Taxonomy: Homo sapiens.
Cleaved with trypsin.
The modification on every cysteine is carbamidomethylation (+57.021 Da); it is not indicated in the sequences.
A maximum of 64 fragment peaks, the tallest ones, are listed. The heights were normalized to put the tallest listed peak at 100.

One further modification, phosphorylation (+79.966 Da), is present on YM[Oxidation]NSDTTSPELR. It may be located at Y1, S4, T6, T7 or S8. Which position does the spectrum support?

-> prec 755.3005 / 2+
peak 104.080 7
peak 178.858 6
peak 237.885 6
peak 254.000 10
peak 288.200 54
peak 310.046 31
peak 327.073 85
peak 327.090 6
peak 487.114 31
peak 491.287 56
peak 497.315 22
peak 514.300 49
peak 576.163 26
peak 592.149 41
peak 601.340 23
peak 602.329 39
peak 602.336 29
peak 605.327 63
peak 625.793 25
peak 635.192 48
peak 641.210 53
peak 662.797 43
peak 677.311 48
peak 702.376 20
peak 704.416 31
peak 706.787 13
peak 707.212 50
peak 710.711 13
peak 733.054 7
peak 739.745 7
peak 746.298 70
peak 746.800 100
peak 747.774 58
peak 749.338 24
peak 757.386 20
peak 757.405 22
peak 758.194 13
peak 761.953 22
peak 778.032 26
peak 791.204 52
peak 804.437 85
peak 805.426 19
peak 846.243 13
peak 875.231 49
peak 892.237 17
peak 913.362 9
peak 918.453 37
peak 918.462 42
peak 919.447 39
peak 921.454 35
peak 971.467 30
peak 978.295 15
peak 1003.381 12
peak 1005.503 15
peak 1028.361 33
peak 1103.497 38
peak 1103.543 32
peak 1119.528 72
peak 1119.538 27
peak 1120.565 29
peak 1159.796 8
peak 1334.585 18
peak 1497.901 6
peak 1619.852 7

Supporting ion data: y9+ at 1005.503 and y10+ at 1119.528. Fit: Y1, not S4. Putting the modification on Y1 matches b4+ at 592.149, y8+ at 918.453 and y10+ at 1119.528; putting it on T6 does not. Take b4+ at 592.149, y8+ at 918.453 and y10+ at 1119.528: this evidence fits Y1 and not T7. Y[Phospho]M[Oxidation]NSDTTSPELR, modified at Y1.

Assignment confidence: 99%
Assigned peaks: 288.200 = y2+, 327.073 = b2-CH4SO+, 487.114 = b3-H2O+, 514.300 = y4+, 592.149 = b4+, 601.340 = y5+, 702.376 = y6+, 746.298 = precursor-H2O++, 746.800 = precursor-NH3++, 791.204 = b6-NH3+, 892.237 = b7-NH3+, 918.453 = y8+, 978.295 = b8-H2O+, 1005.503 = y9+, 1119.528 = y10+